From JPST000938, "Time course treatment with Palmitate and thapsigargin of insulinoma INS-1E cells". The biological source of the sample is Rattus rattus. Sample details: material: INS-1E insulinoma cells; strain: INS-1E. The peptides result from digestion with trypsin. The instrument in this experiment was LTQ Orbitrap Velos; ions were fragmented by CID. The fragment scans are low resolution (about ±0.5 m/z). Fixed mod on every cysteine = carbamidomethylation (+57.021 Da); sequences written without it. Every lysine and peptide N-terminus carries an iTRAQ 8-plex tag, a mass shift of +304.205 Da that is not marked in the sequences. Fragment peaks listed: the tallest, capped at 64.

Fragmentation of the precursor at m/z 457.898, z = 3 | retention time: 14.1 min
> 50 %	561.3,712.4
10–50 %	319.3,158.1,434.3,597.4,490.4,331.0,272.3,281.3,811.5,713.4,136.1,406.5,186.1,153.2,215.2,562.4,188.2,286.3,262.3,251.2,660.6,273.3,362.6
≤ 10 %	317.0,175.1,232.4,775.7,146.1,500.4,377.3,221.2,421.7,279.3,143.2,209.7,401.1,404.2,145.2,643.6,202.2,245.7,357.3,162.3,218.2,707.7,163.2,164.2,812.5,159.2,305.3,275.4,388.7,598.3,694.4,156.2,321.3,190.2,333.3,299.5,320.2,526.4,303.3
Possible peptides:
1. GQAVDYDGSR, probability 99%
Formula: C50[13C]7H90N17[15N]O21 | Explained intensity: 53% | Backbone bonds with an ion: 8 of 9 | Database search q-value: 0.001 | Protein match: Protein disulfide-isomerase A4 (Pdia4, P38659) | Protein positions: 144-153
Interpreted peaks:
b3: 561.3
y6: 712.4
y3: 319.3
y4: 434.3
y5: 597.4
b2: 490.4
b4^2: 331.0
y7: 811.5
y6 13C: 713.4
imm(Y): 136.1
y7^2: 406.5
b3 13C: 562.4
y2: 262.3
b4: 660.6
y1: 175.1
y7 13C: 812.5
y5 13C: 598.3
y6-H2O: 694.4
y5^2: 299.5